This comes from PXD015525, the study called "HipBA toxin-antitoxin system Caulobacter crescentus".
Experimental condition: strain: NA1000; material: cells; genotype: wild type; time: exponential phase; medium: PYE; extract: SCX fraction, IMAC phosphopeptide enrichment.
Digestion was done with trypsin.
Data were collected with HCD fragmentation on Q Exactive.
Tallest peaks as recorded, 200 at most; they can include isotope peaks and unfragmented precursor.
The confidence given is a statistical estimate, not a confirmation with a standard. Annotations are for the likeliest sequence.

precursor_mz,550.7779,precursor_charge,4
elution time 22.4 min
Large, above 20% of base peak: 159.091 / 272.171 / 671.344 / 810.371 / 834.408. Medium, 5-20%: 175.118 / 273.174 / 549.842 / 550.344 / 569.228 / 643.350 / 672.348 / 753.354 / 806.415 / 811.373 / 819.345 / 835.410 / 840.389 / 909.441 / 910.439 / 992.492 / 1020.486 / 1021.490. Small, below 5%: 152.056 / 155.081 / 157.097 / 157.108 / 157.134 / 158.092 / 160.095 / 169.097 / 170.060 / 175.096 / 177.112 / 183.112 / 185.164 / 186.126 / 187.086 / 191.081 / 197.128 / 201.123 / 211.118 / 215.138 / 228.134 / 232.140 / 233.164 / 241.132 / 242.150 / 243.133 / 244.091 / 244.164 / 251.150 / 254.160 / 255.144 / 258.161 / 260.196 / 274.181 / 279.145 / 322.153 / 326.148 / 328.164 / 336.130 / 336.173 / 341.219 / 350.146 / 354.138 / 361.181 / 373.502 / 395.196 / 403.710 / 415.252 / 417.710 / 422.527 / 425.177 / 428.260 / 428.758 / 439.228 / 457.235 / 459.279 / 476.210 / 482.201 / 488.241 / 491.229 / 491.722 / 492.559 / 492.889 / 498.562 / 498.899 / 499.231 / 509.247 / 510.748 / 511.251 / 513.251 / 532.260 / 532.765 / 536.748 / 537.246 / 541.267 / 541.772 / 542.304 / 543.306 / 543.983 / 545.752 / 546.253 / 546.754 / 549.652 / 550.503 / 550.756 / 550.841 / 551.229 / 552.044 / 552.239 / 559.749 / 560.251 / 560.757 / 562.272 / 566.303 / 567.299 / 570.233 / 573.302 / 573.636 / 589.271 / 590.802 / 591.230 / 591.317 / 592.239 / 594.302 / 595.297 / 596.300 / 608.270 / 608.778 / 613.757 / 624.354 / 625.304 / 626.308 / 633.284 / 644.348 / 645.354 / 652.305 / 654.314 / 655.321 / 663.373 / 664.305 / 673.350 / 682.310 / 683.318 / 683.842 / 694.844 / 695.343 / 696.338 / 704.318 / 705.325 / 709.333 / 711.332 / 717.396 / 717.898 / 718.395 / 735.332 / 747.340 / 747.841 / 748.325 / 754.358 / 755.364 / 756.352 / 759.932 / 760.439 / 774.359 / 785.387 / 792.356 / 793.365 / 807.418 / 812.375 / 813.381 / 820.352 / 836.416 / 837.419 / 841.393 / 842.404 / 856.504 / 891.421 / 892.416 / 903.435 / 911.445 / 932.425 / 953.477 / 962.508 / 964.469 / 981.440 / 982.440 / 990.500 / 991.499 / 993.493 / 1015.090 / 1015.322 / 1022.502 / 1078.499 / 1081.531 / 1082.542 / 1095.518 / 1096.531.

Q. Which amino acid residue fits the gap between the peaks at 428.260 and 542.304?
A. Gap of 114.044 observed, consistent with residue mass 114.043 for asparagine (N).

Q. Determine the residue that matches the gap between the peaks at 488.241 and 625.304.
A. The spacing comes out at 137.063. That corresponds to histidine (H), residue mass 137.059.

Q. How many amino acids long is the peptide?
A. Length: 20 residues.

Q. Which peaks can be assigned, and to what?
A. 272.171 (y2) | 671.344 (b6) | 834.408 (b7) | 159.091 (imm. W) | 1020.486 (b8) | 835.410 (b7+i) | 273.174 (y2+i) | 672.348 (b6+i) | 175.118 (y1) | 1021.490 (b8+i) | 753.354 (y7) | 840.389 (y8) | 806.415 (a7) | 643.350 (a6) | 992.492 (a8) | 542.304 (b5) | 354.138 (internal HTD) | 510.748 (b8(2+)) | 836.416 (b7+2i) | 993.493 (a8+i) | 361.181 (y11(3+)) | 541.267 (y11(2+)) | 201.123 (internal VT) | 841.393 (y8+i) | 673.350 (b6+2i) | 255.144 (y2-NH3) | 160.095 (imm. W+i) | 807.418 (a7+i) | 1081.531 (y11) | 1022.502 (b8+2i) | 254.160 (y2-H2O) | 541.772 (y11(2+)+i) | 754.358 (y7+i) | 228.134 (internal VGA) | 644.348 (a6+i) | 511.251 (b8(2+)+i) | 425.177 (internal AHTD) | 336.173 (b6(2+)) | 590.802 (y12(2+)) | 953.477 (y9) | 157.097 (internal VG) | 158.092 (y1-NH3) | 837.419 (b7+3i) | 1082.542 (y11+i) | 322.153 (internal YW-CO) | 488.241 (y4) | 428.260 (b4) | 696.338 (y6) | 625.304 (y5) | 654.314 (b6-NH3) | 543.306 (b5+i) | 336.130 (internal HTD-H2O) | 608.270 (y5-NH3) | 842.404 (y8+2i) | 341.219 (internal VGAL) | 645.354 (a6+2i) | 350.146 (internal YW) | 626.308 (y5+i) | 242.150 (internal GAL) | 755.364 (y7+2i) | 157.108 (y1-H2O) | 683.842 (y13(2+)) | 244.091 (internal NE) | 417.710 (b7(2+)) | 211.118 (b2-NH3) | 183.112 (internal VT-H2O) | 532.260 (y11-H2O(2+)) | 532.765 (y11-H2O(2+)+i)

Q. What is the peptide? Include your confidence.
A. ARVTNEYWVGALSGAHTDPR
Probability correct: 99%